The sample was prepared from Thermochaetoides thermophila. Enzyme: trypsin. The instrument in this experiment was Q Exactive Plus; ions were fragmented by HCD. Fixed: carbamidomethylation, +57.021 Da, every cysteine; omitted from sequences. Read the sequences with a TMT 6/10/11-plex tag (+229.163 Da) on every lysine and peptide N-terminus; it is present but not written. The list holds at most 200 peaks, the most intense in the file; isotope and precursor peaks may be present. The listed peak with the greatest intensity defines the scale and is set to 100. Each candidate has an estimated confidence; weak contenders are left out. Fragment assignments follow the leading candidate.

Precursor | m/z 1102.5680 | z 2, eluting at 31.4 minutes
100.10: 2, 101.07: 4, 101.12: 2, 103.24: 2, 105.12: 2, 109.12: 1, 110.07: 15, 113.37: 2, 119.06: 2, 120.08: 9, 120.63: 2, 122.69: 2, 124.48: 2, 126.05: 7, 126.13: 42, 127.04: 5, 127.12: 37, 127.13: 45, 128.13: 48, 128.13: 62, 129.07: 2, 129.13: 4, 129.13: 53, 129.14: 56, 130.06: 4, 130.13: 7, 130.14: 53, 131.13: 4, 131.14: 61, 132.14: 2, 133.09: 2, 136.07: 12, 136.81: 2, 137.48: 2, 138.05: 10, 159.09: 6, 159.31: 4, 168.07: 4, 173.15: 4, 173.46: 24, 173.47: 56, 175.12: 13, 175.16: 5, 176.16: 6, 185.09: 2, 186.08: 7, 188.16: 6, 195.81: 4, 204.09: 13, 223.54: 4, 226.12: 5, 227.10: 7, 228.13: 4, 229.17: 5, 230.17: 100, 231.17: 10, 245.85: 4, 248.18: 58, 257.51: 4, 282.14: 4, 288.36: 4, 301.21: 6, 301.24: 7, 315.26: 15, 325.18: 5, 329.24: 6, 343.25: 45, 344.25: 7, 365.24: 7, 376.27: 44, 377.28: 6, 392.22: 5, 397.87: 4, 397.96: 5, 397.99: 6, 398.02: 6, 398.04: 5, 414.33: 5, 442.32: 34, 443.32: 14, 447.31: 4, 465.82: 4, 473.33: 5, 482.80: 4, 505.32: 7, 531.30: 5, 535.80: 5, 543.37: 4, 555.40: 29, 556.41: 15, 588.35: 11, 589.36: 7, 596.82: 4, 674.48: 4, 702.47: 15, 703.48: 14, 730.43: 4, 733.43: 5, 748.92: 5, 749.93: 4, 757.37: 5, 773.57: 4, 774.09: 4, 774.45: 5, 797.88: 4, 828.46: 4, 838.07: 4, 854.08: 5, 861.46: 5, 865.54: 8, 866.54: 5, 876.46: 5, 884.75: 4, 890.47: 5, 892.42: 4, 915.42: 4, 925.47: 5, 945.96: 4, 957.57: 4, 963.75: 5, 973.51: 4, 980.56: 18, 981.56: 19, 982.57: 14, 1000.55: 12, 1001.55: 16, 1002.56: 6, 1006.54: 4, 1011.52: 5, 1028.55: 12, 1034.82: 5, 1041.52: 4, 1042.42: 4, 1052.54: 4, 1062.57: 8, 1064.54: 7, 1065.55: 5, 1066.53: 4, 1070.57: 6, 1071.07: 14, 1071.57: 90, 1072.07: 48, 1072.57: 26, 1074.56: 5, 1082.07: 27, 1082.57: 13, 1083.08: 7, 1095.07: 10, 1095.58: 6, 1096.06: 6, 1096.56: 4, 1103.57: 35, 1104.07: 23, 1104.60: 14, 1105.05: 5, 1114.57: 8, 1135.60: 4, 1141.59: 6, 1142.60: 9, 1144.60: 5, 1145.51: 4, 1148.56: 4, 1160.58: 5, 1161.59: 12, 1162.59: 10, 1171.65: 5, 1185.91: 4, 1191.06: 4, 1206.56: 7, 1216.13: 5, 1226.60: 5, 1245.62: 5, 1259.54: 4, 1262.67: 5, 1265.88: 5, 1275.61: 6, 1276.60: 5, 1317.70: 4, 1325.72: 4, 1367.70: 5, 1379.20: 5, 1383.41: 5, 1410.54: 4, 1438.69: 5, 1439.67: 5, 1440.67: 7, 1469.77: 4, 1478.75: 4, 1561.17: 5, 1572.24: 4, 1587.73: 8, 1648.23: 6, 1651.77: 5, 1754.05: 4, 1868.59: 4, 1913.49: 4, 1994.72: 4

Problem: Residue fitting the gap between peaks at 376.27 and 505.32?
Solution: The gap is 129.05, which matches glutamate (E), residue mass 129.04.

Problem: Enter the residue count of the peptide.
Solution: Residue count: 14.

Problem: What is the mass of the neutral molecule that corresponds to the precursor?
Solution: 2203.121 Da, from (m/z − 1.00728) × 2.

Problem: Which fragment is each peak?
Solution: 376.27 y1 +K | 505.32 y2 +E | 1064.54 y7 | 343.25 b1 +L | 442.32 b2 +V | 555.40 b3 +L | 702.47 b4 +F | 865.54 b5 +Y | 980.56 b6 +D | 588.35 y3-CH4SO | 774.45 y5-CH4SO | 1000.55 y7-CH4SO | 1160.58 y8-CH4SO | 1206.56 y8-H2O | 1275.61 y9-CH4SO | 315.26 a1 | 414.33 a2 | 674.48 a4 | 1070.57 p-CH4SO 2+ | 120.08 F immonium | 136.07 Y immonium | 230.17 cleaved tag | 126.13 tag reporter | 127.12 tag reporter | 127.13 tag reporter | 128.13 tag reporter | 128.13 tag reporter | 129.13 tag reporter | 129.13 tag reporter | 129.14 tag reporter | 130.13 tag reporter | 130.14 tag reporter | 131.13 tag reporter | 131.14 tag reporter | 132.14 tag reporter isotope | 231.17 cleaved tag isotope | 344.25 b1 isotope | 377.28 y1 isotope | 443.32 b2 isotope | 556.41 b3 isotope | 589.36 y3-CH4SO isotope | 703.48 b4 isotope | 866.54 b5 isotope | 981.56 b6 isotope | 982.57 b6 2nd isotope | 1071.07 p-CH4SO 2+ isotope | 1276.60 y9-CH4SO isotope

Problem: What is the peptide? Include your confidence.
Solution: LVLFYDCPESVM[+15.9949]EK 99%

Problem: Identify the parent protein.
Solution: Uridylate kinase (CTHT_0054350, G0SBP9, Chaetomium thermophilum), residues 268 to 281.

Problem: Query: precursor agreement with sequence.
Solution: Error in ppm: -4.4 (calculated m/z 1102.5728).

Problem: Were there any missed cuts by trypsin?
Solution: Zero missed sites.

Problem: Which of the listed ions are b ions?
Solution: b1, b2, b3, b4, b5 and b6.